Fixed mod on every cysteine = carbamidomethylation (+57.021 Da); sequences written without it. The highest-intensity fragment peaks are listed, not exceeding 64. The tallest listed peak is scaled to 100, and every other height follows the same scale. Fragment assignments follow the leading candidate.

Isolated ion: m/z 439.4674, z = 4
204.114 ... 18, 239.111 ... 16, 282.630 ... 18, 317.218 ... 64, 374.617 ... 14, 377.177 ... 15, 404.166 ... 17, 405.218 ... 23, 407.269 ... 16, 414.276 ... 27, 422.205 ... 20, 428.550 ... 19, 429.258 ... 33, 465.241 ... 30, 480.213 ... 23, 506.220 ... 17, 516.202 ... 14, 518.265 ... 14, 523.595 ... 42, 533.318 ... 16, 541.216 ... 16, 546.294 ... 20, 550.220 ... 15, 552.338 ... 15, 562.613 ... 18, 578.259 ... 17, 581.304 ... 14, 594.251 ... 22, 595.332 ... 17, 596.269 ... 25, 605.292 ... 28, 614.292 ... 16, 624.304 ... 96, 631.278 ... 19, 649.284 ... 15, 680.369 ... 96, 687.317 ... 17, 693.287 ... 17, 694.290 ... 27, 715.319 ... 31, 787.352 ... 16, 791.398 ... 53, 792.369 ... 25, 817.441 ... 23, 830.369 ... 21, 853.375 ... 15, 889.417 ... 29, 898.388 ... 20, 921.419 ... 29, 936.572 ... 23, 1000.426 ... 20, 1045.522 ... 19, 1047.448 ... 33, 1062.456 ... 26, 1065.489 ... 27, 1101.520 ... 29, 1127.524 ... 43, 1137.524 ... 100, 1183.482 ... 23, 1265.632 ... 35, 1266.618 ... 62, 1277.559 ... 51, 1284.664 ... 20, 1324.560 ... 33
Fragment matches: 317.218 y3 +LGK, 414.276 y4 +P, 680.369 y6 +EH, 817.441 y7 +H, 1045.522 y9 +VE, 428.550 y11+++ +HT, 523.595 y14+++ +GEV, 480.213 b12+++, 1265.632 y11-H2O, 1266.618 y11-NH3, 791.398 b7-H2O, 404.166 internal-HEH
Top hit: WGEVHTVEHEHPLGK
Confidence: 90%
Alternatives: none close
Modified residues: none; Chemical formula: C79H115N23O23; Calculated monoisotopic mass: 1753.8536 Da; Precursor mass error: -7.5 ppm; Intensity explained: 27%; Cleavages seen: 7 of 14; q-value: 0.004; Protein match: Penicillin acylase family protein (BKM63_03860, A0A1J7BXI7); Location: 674-688; Observed mass: 1753.840 Da; Residues the ladder does not order: G2-V4, H5-T6, V7-E8, E10-H11, L13-K15

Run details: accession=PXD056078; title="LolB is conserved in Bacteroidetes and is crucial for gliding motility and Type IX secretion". Biological source: Flavobacterium johnsoniae. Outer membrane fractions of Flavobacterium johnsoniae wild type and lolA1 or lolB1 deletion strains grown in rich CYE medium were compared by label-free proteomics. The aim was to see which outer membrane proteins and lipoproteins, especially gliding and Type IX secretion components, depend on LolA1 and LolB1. Proteolysis: trypsin. Acquisition was done on timsTOF Pro.